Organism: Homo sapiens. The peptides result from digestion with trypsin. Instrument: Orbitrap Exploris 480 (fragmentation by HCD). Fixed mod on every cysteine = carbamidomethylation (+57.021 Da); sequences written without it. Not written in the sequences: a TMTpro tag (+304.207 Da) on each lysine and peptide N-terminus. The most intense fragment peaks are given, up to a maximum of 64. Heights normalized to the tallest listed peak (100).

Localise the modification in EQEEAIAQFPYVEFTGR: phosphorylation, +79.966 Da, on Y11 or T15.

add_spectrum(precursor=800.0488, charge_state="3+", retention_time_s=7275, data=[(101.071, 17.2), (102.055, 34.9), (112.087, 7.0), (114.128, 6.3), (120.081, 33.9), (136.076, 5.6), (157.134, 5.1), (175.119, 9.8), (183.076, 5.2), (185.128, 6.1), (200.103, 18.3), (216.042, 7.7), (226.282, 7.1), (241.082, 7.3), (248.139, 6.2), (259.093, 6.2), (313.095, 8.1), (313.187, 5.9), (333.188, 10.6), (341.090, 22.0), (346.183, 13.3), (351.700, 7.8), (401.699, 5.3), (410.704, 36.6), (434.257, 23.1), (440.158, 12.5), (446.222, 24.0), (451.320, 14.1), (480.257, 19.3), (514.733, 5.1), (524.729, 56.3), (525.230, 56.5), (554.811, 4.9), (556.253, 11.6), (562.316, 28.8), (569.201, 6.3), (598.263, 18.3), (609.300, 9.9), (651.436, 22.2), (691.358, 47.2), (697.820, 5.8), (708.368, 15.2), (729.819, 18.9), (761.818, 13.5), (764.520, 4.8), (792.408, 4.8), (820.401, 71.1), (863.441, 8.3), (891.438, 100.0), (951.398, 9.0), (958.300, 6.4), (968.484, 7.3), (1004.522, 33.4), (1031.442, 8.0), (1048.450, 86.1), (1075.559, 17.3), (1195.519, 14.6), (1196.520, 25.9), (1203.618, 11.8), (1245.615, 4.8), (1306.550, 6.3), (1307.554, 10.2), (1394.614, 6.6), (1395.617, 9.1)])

The peptide is EQEEAIAQFPY[+79.9663]VEFTGR; the site is Y11. A modification at Y11 accounts for y3 at 333.188, y4 at 480.257 and y6 at 708.368, whereas one at T15 does not.

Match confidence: 0.99
Peak labels: 101.071: immonium Q; 102.055: immonium E; 112.087: immonium R-NH3; 120.081: immonium F; 136.076: immonium Y; 157.134: int AI-CO; 175.119: y1; 185.128: int AI; 200.103: int AQ; 216.042: immonium Y(ph); 241.082: int EE-H2O; 259.093: int EE; 313.095: int PY[+79.9663]-CO; 313.187: int IAQ; 333.188: y3; 341.090: int PY[+79.9663]; 434.257: b1; 440.158: int PY[+79.9663]V; 480.257: y4; 524.729: y8(2+); 525.230: y8(2+)+i; 562.316: b2; 569.201: int PY[+79.9663]VE; 598.263: y9(2+); 609.300: y5; 691.358: b3; 708.368: y6; 792.408: a4; 820.401: b4; 863.441: a5; 891.438: b5; 951.398: y7; 1004.522: b6; 1048.450: y8; 1075.559: b7; 1195.519: y9; 1203.618: b8; 1306.550: y10-NH3; 1394.614: y11; 1395.617: y11+i